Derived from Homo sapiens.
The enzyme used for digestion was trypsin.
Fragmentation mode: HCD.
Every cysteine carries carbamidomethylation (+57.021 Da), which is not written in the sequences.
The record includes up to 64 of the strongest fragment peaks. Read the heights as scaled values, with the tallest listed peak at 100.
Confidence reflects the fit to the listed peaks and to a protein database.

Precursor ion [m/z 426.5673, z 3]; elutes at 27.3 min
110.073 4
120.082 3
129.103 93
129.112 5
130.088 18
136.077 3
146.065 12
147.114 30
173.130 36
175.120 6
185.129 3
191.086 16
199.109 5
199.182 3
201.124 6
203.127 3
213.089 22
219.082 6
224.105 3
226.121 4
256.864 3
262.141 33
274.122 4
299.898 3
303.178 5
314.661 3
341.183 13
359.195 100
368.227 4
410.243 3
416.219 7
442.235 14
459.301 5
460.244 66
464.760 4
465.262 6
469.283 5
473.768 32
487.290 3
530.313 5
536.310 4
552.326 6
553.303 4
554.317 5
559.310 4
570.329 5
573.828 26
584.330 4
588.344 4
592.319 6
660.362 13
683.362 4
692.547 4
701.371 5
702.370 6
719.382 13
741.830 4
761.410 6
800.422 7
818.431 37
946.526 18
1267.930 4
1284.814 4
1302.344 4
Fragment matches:
y1 +K: 147.114
y2 +D: 262.141
y3 +P: 359.195
y4 +T: 460.244
y5 +V: 559.310
y6 +T: 660.362
y7 +T: 761.410
y8 +G: 818.431
y9 +K: 946.526
y9 2+: 473.768
y10 2+ +L: 530.313
y11 2+ +S: 573.828
b2 +MS: 219.082
b7: 719.382
y1-H2O: 129.103
y1-NH3: 130.088
y3-H2O: 341.183
y4-H2O: 442.235
y8-H2O: 800.422
y9-H2O 2+: 464.760
b7-H2O: 701.371
a2: 191.086
int SL-CO: 173.130
int TP: 199.109
int SL: 201.124
int PD: 213.089
Ranking:
#1 MSLKGTTVTPDK (prob. 99%)
Modifications: none
Elemental formula: C54H96N14O19S
Theoretical neutral mass: 1276.6697 Da
Error: +8.1 ppm
Explained intensity: 79%
Taxon: Homo sapiens
Neutral mass: 1276.680 Da
Order taken from the database: none